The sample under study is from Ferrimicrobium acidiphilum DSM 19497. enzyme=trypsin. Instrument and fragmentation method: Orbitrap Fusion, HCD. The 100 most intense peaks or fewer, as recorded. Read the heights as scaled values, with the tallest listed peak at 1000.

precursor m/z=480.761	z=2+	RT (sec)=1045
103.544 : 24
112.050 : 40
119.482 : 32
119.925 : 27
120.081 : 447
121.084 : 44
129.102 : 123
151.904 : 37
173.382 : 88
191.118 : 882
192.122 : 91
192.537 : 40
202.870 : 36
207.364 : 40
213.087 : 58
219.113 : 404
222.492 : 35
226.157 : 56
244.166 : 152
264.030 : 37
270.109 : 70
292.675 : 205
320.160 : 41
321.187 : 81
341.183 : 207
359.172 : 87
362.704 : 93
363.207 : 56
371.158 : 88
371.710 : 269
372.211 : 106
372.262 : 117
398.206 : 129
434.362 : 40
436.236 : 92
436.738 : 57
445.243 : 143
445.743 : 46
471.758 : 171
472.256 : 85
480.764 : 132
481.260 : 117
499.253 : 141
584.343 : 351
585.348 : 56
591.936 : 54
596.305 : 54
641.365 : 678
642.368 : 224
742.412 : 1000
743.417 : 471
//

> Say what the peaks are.
742.412: y7+, 191.118: a2+, 641.365: y6+, 743.417: y7+ iso1, 120.081: F immonium, 219.113: b2+, 584.343: y5+, 371.710: y7++, 642.368: y6+ iso1, 341.183: int PDK, 292.675: y5++, 471.758: precursor-H2O++, 244.166: y2+, 445.243: y8++, 480.764: precursor++, 398.206: int GPDK, 129.102: y1-H2O+, 372.262: y3+, 372.211: y7++ iso1, 362.704: y7-H2O++, 436.236: y8-H2O++, 192.122: a2+ iso1, 371.158: int TGPD, 359.172: b4-H2O+, 472.256: precursor-H2O++ iso1, 321.187: y6++, 270.109: int GPD, 213.087: int PD, 436.738: y8-H2O++ iso1, 585.348: y5+ iso1, 226.157: y2-H2O+, 363.207: y7-H2O++ iso1, 445.743: y8++ iso1, 121.084: F immonium iso1, 320.160: b3+

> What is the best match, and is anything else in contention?
AFTGPDKPK (0.99)

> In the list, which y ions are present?
y2, y3, y5, y6, y7 and y8.